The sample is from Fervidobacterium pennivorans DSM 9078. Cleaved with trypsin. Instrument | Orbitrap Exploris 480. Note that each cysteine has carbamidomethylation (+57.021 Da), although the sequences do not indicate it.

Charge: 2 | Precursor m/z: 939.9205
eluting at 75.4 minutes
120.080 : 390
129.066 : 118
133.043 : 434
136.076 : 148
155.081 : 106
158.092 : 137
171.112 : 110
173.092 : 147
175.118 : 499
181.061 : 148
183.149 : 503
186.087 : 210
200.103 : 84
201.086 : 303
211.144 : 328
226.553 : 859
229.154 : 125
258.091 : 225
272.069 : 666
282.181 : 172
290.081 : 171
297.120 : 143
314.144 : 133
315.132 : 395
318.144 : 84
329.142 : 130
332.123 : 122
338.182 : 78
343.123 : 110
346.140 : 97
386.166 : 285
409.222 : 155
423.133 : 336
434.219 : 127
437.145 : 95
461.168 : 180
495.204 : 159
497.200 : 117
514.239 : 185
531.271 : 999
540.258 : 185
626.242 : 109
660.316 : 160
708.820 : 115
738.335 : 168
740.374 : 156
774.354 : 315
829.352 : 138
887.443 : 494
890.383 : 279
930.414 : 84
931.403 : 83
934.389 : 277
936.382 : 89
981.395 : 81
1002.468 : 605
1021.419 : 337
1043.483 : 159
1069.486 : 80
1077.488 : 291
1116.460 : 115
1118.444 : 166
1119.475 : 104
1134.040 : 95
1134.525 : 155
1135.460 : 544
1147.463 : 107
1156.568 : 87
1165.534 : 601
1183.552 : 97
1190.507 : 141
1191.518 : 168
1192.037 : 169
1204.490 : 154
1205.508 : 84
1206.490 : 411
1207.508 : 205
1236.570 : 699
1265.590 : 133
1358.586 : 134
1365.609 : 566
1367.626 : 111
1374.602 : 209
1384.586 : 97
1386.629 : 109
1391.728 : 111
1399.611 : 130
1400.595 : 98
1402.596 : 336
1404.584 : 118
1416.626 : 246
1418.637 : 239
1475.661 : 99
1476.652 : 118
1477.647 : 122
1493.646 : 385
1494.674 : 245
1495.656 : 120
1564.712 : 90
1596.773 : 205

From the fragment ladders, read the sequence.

Given a precursor m/z of 939.9205 and a charge of 2+, the neutral mass equals 1877.826 Da.

The y ions, taken from the C-terminus, build up from water plus a proton (19.018):
y1 175.118: +156.100 = R
y2 338.182: +163.064 = Y
y3 409.222: +71.040 = A
y4 540.258: +131.036 = M
y6 740.374: +200.116 = possibly L/I + S, or T + V
y7 887.443: +147.069 = F
y8 1002.468: +115.025 = D
y9 1165.534: +163.066 = Y
y10 1236.570: +71.036 = A
y11 1365.609: +129.039 = E
y13 1564.712: +199.103 = possibly A + Q
From the end of the y ladder to the whole peptide (MH+): 314.12 = possibly Q + W

b-ion ladder, read starting at the N-terminus, from a single proton (1.007):
b2 201.086: +200.079 = possibly A + E
b3 315.132: +114.046 = N
b4 386.166: +71.034 = A

Given the precursor mass, the b ion at 386.166 and the y ion at 1365.609 break bonds that are 128.07 apart: Q

These singly charged ions give only part of the sequence: {200.079}NAQEAYDF{200.116}MAYR.

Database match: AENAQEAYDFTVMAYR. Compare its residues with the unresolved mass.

200.079: AE, 200.080 by calculation
200.116: TV, 200.116 by calculation
Whole peptide: calculated 1877.825 Da, measured 1877.826.

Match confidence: 0.99
Interpreted peaks:
120.080  F immonium
136.076  Y immonium
158.092  y1-NH3
173.092  a2
175.118  y1
201.086  b2
297.120  b3-H2O
314.144  NAQ internal
315.132  b3
329.142  AQE internal
338.182  y2
386.166  b4
409.222  y3
497.200  b5-NH3
540.258  y4
626.242  b6-NH3
738.335  y12-H2O^2+
740.374  y6
887.443  y7
931.403  prec-NH3^2+
1002.468  y8
1165.534  y9
1236.570  y10
1365.609  y11
1475.661  y12-H2O
1476.652  y12-NH3
1477.647  y12-NH3 M+1
1564.712  y13